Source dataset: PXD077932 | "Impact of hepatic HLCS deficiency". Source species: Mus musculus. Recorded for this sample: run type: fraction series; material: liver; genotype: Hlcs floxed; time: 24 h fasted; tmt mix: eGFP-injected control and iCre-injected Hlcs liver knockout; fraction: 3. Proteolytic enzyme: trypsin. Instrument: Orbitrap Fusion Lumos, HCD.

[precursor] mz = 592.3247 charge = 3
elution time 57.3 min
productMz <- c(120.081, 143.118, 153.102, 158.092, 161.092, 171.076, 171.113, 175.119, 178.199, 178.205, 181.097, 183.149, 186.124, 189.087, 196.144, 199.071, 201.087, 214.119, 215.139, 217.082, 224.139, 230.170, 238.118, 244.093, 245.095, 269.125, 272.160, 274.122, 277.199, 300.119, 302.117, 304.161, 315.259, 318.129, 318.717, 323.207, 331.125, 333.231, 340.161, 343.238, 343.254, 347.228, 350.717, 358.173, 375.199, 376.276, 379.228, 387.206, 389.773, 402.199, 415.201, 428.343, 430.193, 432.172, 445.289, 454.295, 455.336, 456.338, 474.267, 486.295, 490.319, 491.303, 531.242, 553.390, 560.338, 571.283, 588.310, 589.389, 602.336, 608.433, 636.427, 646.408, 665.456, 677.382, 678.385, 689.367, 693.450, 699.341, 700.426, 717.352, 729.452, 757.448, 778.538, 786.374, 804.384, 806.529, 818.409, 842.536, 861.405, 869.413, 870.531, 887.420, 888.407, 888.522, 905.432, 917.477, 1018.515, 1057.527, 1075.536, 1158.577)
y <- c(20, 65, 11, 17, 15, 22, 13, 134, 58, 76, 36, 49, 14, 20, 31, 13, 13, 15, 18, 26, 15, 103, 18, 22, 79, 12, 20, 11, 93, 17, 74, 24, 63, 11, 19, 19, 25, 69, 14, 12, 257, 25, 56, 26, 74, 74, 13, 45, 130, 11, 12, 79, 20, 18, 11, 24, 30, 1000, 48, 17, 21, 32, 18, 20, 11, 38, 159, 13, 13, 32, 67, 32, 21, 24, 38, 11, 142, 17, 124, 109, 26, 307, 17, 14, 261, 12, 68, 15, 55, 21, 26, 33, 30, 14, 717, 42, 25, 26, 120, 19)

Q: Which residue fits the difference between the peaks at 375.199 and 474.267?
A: The two peaks differ by 99.068; this matches valine (V), residue mass 99.068.

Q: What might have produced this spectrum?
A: [TMT6plex]-LIPM[Oxidation]GITSENVAER (99%)

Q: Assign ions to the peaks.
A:
mz,ion
175.119,y1
304.161,y2
375.199,y3
474.267,y4
588.310,y5
717.352,y6
804.384,y7
905.432,y8
1018.515,y9
1075.536,y10
343.254,b1
456.338,b2
553.390,b3
700.426,b4
757.448,b5
870.531,b6
158.092,y1-NH3
358.173,y3-NH3
571.283,y5-NH3
699.341,y6-H2O
786.374,y7-H2O
887.420,y8-H2O
888.407,y8-NH3
1057.527,y10-H2O
1158.577,y11-CH4SO
636.427,b4-CH4SO
693.450,b5-CH4SO
806.529,b6-CH4SO
315.259,a1
428.343,a2
729.452,a5
842.536,a6
143.118,int(GI-CO)
161.092,int(TS-CO)
171.076,int(TS-H2O)
171.113,int(GI)
186.124,int(NV-CO)
189.087,int(TS)
199.071,int(SE-H2O)
201.087,int(AE)
214.119,int(NV)
215.139,int(IT)
217.082,int(SE)
244.093,int(EN)
245.095,int(PM[Oxidation])
272.160,int(GIT)
300.119,int(TSE-H2O)
302.117,int(PM[Oxidation]G)
318.129,int(TSE)
331.125,int(SEN)
415.201,int(IPM[Oxidation]G)
430.193,int(SENV)
432.172,int(TSEN)
230.170,intact tag